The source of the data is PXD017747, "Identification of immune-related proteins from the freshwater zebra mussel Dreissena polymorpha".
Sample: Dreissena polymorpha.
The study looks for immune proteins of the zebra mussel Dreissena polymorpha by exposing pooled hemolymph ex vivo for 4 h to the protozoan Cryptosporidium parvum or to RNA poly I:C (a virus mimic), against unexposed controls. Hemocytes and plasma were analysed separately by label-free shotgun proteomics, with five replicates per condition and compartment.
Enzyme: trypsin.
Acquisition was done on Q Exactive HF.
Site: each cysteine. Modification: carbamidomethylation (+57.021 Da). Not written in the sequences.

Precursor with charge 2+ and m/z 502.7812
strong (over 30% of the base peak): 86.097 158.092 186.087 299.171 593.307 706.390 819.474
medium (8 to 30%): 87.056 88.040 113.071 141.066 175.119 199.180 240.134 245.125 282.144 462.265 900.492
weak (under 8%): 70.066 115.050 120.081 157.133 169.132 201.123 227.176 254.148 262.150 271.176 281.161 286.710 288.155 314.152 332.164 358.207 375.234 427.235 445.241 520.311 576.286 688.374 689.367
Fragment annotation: y1+ +R at 175.119 | y2+ +S at 262.150 | y3+ +L at 375.234 | y4+ +S at 462.265 | y5+ +M at 593.307 | y6+ +L at 706.390 | y7+ +I at 819.474 | b2+ +NA at 186.087 | b3+ +I at 299.171 | y2-NH3+ at 245.125 | y3-NH3+ at 358.207 | y4-NH3+ at 445.241 | y6-H2O+ at 688.374 | y6-NH3+ at 689.367 | b3-H2O+ at 281.161 | b3-NH3+ at 282.144 | a1+ at 87.056 | a2+ at 158.092 | a3+ at 271.176 | int IL-CO at 199.180 | int SL at 201.123 | int IL at 227.176 | int SLS at 288.155 | int LMS-H2O at 314.152 | int LMS at 332.164 | imm L/I at 86.097
Candidate: NAILMSLSR (confidence 99%)
Elemental formula: C42H77N13O13S | Calculated mass: 1003.5485 Da | Precursor mass error: -0.6 ppm | Share of listed intensity explained: 87% | Bond coverage: 7 of 8 | Organism: Dreissena polymorpha | Order not shown by the fragments: N1-A2